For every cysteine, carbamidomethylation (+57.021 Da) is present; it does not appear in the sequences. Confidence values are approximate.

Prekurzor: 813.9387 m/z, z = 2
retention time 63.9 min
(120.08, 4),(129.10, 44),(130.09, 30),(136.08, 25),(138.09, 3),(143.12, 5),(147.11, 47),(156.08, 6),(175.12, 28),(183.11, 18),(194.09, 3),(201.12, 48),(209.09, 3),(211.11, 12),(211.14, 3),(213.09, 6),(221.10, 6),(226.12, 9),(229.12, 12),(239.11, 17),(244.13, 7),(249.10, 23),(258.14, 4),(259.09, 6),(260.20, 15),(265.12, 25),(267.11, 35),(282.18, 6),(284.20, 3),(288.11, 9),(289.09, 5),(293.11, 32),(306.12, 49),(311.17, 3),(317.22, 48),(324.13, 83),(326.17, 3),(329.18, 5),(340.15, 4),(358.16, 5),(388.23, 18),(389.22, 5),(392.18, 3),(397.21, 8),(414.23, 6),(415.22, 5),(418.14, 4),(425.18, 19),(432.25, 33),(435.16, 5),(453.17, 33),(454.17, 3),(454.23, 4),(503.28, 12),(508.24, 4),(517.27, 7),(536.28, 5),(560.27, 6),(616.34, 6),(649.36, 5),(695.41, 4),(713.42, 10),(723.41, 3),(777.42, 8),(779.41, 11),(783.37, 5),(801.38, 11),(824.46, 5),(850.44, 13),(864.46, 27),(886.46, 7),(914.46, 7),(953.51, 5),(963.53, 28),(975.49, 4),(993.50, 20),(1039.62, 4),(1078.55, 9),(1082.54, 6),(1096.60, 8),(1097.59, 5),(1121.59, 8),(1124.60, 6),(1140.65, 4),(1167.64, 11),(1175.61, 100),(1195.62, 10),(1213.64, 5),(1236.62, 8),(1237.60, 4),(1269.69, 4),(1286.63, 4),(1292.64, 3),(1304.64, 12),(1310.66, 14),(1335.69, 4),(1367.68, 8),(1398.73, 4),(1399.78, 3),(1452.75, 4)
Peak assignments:
129.10 → y1-H2O+
130.09 → y1-NH3+
147.11 → y1+
201.12 → a2+
211.11 → b2-H2O+
229.12 → b2+
260.20 → y2+
282.18 → int. PLA
317.22 → y3+
340.15 → b3-H2O+
358.16 → b3+
392.18 → b7-H2O++
397.21 → int. PLAN[Deamidated]
414.23 → y4-H2O+
415.22 → y4-NH3+
432.25 → y4+
454.23 → int. PLAN[Deamidated]G
503.28 → y5+
713.42 → y7+
783.37 → b7-H2O+
801.38 → b7+
886.46 → a8+
914.46 → b8+
993.50 → b9-H2O+
1039.62 → y10+
1096.60 → a10+
1124.60 → b10+
1167.64 → a11+
1195.62 → b11+
1269.69 → y12+
1292.64 → b12-H2O+
1310.66 → b12+
1367.68 → b13+
Top hit: EVEETGRLPLAN[Deamidated]GLK
Certainty: confident, 99%
Modifications: deamidation on N12; Formula: C70H119N19O25; Precursor error: +0.2 ppm; Intensity explained: 36%; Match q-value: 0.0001; From protein: L-serine dehydratase (sdaA, B4EYC1); Protein positions: 89-103

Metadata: Species in the dataset: Candida albicans and Proteus mirabilis HI4320. The sample: strain: HI4320; medium: KBM cell culture medium; treatment: none (unconditioned medium); time: 5 h. Proteolytic enzyme: trypsin. Acquisition instrument: Q Exactive HF.